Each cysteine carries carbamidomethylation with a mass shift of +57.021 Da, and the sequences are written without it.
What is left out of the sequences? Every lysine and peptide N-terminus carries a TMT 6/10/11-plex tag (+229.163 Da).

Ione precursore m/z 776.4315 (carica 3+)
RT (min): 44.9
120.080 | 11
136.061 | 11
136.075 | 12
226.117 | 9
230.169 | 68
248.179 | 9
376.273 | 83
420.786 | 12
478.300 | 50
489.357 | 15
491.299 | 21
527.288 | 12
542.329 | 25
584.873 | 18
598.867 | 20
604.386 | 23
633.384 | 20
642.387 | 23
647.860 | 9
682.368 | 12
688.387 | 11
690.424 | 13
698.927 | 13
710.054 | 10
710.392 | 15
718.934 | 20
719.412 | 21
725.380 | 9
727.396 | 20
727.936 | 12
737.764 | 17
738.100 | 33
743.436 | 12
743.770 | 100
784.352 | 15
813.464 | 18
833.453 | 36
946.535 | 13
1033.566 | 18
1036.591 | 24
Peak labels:
ion	m/z
intact tag	230.169
y1	376.273
b4-H3PO4²⁺	420.786
b5-H3PO4²⁺	478.300
y2	491.299
b5²⁺	527.288
b7-H3PO4²⁺	542.329
b8-H3PO4²⁺	598.867
y3	604.386
b9-H3PO4²⁺	642.387
b8²⁺	647.860
b9-H2O²⁺	682.368
b10-H3PO4²⁺	698.927
y4	719.412
parent-H3PO4³⁺	743.770
b12-H3PO4²⁺	813.464
y5	833.453
y6	946.535
y7	1033.566
Peptide candidates:
* KALS[Phospho]DAGLSINDIDK, 0.99
Mods: phosphorylation on S4
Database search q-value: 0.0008
From protein: Chaperone protein DnaK (dnaK, P30721)
Measured neutral mass: 2326.273 Da
Order not shown by the fragments: K1-D5, A6-L8

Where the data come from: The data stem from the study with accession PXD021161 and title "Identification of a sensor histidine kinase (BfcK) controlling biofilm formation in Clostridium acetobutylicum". The sample was prepared from Clostridium acetobutylicum. Recorded for this sample: medium: P2 fermentation medium. Digestion enzyme: trypsin. Setup: Q Exactive, HCD.